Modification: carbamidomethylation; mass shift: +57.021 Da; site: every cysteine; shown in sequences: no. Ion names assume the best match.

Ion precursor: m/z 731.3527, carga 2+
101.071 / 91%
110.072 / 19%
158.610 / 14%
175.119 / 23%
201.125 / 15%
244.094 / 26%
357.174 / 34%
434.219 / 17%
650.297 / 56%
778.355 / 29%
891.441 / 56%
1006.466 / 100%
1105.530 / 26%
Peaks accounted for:
- 175.119: y(1) +R
- 434.219: y(3) +MQ
- 650.297: y(5) +SE
- 778.355: y(6) +Q
- 891.441: y(7) +L
- 1006.466: y(8) +D
- 1105.530: y(9) +V
- 357.174: b(3) +IDQ
- 201.125: a(2)
- 244.094: int. DQ
- 101.071: imm Q
First choice: IDQVDLQSEMQR
How sure: very strong, 99%
Could also be: none close
Mods: none
Elemental formula: C59H100N18O23S
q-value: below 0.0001
From protein: DNA gyrase subunit A (gyrA, A0ACD4B600)
Measured neutral mass: 1460.691 Da

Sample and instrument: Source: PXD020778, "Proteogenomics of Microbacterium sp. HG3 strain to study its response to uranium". Sample: Microbacterium sp. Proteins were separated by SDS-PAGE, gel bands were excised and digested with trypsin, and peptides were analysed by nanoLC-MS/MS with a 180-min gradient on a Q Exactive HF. Conditions of this sample: strain: HG3. Digestion of the proteins employed trypsin. For these measurements the instrument was Q Exactive HF.